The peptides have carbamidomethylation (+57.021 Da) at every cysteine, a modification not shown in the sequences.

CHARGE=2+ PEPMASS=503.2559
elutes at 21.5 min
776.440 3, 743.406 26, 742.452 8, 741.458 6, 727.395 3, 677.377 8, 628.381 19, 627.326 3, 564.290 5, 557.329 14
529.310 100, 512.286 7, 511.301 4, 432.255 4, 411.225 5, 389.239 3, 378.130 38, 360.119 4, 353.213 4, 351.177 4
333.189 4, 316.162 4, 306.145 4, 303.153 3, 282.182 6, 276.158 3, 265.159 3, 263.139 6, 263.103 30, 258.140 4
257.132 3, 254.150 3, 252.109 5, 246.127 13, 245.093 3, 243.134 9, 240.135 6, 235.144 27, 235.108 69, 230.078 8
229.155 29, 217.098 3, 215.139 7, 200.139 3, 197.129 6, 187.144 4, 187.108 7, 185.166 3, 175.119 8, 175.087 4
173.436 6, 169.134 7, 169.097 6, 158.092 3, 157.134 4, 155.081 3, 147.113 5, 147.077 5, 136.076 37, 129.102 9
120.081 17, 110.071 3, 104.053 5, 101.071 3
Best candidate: DFDVPVGTR [secure]
Mods: none
Calculated mass: 1004.4927 Da
Share of listed intensity explained: 55%
Bonds covered: 6 of 8
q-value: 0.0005
Ions assigned:
776.440 3 <?>, 743.406 26 <y7+>, 742.452 8 <?>, 741.458 6 <?>, 727.395 3 <?>, 677.377 8 <?>, 628.381 19 <y6+>, 627.326 3 <?>, 564.290 5 <?>, 557.329 14 <?>
529.310 100 <y5+>, 512.286 7 <y5-NH3+>, 511.301 4 <y5-H2O+>, 432.255 4 <y4+>, 411.225 5 <int. DVPV>, 389.239 3 <?>, 378.130 38 <b3+>, 360.119 4 <b3-H2O+>, 353.213 4 <?>, 351.177 4 <?>
333.189 4 <y3+>, 316.162 4 <y3-NH3+>, 306.145 4 <?>, 303.153 3 <?>, 282.182 6 <?>, 276.158 3 <?>, 265.159 3 <y5++>, 263.139 6 <?>, 263.103 30 <b2+>, 258.140 4 <?>
257.132 3 <?>, 254.150 3 <int. PVG>, 252.109 5 <?>, 246.127 13 <?>, 245.093 3 <b2-H2O+>, 243.134 9 <?>, 240.135 6 <?>, 235.144 27 <?>, 235.108 69 <a2+>, 230.078 8 <?>
229.155 29 <?>, 217.098 3 <?>, 215.139 7 <?>, 200.139 3 <?>, 197.129 6 <int. VP>, 187.144 4 <?>, 187.108 7 <?>, 185.166 3 <?>, 175.119 8 <y1+>, 175.087 4 <?>
173.436 6 <?>, 169.134 7 <int. VP-CO>, 169.097 6 <?>, 158.092 3 <y1-NH3+>, 157.134 4 <?>, 155.081 3 <?>, 147.113 5 <?>, 147.077 5 <?>, 136.076 37 <?>, 129.102 9 <?>
120.081 17 <imm(F)>, 110.071 3 <?>, 104.053 5 <?>, 101.071 3 <?>

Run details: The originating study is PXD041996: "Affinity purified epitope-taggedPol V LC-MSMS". Species sampled: Arabidopsis thaliana. enzyme=trypsin. Fragmentation by HCD; spectra measured on Q Exactive.